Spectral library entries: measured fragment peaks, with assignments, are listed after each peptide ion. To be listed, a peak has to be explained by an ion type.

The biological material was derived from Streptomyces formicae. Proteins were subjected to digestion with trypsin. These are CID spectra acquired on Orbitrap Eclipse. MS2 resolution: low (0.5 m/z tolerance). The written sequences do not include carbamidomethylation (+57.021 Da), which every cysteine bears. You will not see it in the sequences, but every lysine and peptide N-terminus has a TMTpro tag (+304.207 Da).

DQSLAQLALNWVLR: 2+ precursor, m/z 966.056
420.27 54 b1
748.54 48 b4
782.44 28 y6-H2O
871.55 40 y7
930.55 25 b6-NH3
957.08 24 parent-H2O(2+)
984.68 34 y8
1060.71 38 b7
1112.65 36 y9
1131.64 38 b8
1183.78 51 y10
1244.77 23 b9
1383.90 48 y12
1511.92 100 y13
1513.07 22 y13 M+1
Reliability: confident

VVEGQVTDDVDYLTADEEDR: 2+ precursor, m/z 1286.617
404.21 23 b1
503.31 15 b2
548.26 36 y4
549.24 9 y4 M+1
632.59 15 b3
663.24 15 y5
689.42 11 b4
734.37 12 y6
817.49 40 b5
818.45 18 b5 M+1
835.29 34 y7
836.29 18 y7 M+1
916.56 33 b6
948.45 23 y8
1017.57 13 b7
1093.43 11 y9-H2O
1111.53 100 y9
1132.68 60 b8
1133.68 52 b8 M+1
1226.54 27 y10
1247.67 48 b9
1325.61 65 y11
1326.60 56 y11 M+1
1346.63 13 b10
1440.64 56 y12
1444.68 12 b11-NH3
1461.69 86 b11
1624.82 14 b12
1639.60 10 y14-NH3
1656.68 32 y14
1737.94 15 b13
1755.67 14 y15
1821.99 8 b14-NH3
1892.93 13 b15-NH3
1940.81 18 y17
Reliability: confident

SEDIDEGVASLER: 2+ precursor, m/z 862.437
504.28 8 y4
521.32 19 b2
575.40 15 y5
636.34 100 b3
731.45 63 y7 or b4-H2O
749.41 21 b4
842.45 54 y8-H2O
853.50 51 parent-H2O(2+)
993.51 44 b6
1050.56 14 b7
1088.58 95 y10
1089.58 12 y10 M+1
1149.48 21 b8
1203.56 27 y11
1220.63 18 b9
1332.65 18 y12
1549.73 33 b12
Reliability: confident

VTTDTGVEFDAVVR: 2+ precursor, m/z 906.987
404.16 42 b1
444.25 34 y4
505.37 19 b2
721.34 100 b4
861.45 60 b6-H2O
1092.56 98 y10
1107.65 40 b8
1207.53 25 y11
1308.66 24 y12
1369.59 95 b10
1409.65 87 y13
1440.71 35 b11
1638.82 28 b13
Reliability: confident